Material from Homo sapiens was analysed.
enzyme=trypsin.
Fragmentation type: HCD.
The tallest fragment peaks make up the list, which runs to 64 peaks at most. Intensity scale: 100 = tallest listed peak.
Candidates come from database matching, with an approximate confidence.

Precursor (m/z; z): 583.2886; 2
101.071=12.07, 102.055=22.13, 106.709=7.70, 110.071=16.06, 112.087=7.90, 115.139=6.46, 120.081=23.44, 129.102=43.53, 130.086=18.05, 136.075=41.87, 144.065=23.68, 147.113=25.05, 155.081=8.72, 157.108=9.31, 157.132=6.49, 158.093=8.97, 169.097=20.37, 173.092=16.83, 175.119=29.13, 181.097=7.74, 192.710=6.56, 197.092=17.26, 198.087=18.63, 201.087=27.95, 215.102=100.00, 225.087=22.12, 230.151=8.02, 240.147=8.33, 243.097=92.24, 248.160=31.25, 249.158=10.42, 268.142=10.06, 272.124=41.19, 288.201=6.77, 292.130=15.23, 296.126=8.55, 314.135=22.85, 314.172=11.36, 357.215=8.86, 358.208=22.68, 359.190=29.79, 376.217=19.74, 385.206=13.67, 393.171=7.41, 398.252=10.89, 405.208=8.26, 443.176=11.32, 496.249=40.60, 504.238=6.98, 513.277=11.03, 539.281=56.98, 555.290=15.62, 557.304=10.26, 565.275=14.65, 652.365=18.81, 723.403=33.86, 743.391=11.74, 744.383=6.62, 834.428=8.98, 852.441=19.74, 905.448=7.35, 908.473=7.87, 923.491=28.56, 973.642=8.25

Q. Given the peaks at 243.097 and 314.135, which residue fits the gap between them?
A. Here the gap is 71.038, a match for alanine (A) with its residue mass of 71.037.

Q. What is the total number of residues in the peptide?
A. A total of 10 residues.

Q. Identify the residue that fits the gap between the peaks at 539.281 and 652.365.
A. The peaks are 113.084 apart, matching leucine or isoleucine (L/I) with residue mass 113.084.

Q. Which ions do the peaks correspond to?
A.
m/z 215.102: a2
m/z 243.097: b2
m/z 539.281: y4
m/z 129.102: y1-H2O
m/z 136.075: Y immonium
m/z 272.124: internal AEA
m/z 723.403: y6
m/z 248.160: y2
m/z 359.190: y3-NH3
m/z 201.087: internal EA
m/z 147.113: y1
m/z 314.135: b3
m/z 358.208: y3-H2O
m/z 102.055: E immonium
m/z 225.087: b2-H2O
m/z 376.217: y3
m/z 852.441: y7
m/z 652.365: y5
m/z 130.086: y1-NH3
m/z 173.092: internal EA-CO
m/z 292.130: internal YQ
m/z 385.206: internal AEAL
m/z 101.071: Q immonium
m/z 314.172: internal EAL
m/z 443.176: b4
m/z 834.428: y7-H2O
m/z 296.126: b3-H2O
m/z 230.151: y2-H2O

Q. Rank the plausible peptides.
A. [Acetyl]-AEAEALYQTK - very strong

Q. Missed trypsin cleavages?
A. Zero missed sites.